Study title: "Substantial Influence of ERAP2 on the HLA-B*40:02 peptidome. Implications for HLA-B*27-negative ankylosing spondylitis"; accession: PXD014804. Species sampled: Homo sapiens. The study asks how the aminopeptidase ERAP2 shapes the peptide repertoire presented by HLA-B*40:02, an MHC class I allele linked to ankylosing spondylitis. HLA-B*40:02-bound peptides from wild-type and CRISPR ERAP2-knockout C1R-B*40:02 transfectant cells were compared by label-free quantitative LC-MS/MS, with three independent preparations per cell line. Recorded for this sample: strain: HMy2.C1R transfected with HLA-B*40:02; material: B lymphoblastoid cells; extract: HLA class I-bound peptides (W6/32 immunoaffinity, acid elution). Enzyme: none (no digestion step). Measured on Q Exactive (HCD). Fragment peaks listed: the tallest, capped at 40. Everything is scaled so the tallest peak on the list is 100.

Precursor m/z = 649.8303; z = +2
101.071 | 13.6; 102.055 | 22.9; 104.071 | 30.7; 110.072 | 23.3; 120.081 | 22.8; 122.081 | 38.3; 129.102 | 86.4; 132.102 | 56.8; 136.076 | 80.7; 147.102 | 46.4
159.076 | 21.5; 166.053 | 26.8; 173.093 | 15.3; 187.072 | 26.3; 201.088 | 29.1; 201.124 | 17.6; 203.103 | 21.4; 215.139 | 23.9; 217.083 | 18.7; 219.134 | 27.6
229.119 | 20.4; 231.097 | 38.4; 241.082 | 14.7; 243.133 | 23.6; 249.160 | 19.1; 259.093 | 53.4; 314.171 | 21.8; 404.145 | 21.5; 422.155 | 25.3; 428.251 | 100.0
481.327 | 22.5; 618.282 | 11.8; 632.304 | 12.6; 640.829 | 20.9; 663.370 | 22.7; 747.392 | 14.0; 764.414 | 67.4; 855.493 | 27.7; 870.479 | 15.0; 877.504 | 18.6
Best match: EEYITTSKQSL [99%]
PTMs: none
Molecular formula: C56H91N13O22
Calculated monoisotopic mass: 1297.6402 Da
Precursor mass error: +4.5 ppm
Share of listed intensity explained: 47%
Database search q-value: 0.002
Neutral mass: 1297.646 Da
Residues whose order the peaks leave open: T6-Q9
Peak assignments: imm Q at 101.071, a1+ at 102.055, y1+ at 132.102, imm Y at 136.076, y2-H2O+ at 201.124, int(TT) at 203.103, int(IT) at 215.139, y2+ at 219.134, a2+ at 231.097, b2-H2O+ at 241.082, b2+ at 259.093, b3-H2O+ at 404.145, b3+ at 422.155, b5-H2O+ at 618.282, precursor-H2O++ at 640.829, y6+ at 663.370, y7-NH3+ at 747.392, y7+ at 764.414, y8+ at 877.504